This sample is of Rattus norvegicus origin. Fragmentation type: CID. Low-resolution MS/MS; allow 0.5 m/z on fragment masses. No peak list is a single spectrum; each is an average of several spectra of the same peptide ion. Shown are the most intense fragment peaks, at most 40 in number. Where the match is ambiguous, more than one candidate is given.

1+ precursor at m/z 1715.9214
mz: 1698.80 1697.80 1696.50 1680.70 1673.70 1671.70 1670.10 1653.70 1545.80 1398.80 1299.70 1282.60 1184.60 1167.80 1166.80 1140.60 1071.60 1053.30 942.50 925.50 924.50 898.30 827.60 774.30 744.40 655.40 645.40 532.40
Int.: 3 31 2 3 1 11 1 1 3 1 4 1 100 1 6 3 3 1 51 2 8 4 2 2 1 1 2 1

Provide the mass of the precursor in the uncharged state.
1714.914 Da; that is (m/z − 1.00728) times 1.

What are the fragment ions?
924.50 → y8-H2O
942.50 → y8
1184.60 → y10 or b11
1545.80 → y13
1697.80 → precursor-H2O

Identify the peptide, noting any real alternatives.
#1 AVFVDLEPTVIDEIR (prob. 99%)

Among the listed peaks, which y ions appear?
y8 and y13.

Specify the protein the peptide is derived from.
Tubulin alpha-4A chain (Tuba4a, Q5XIF6), residues 65 to 79.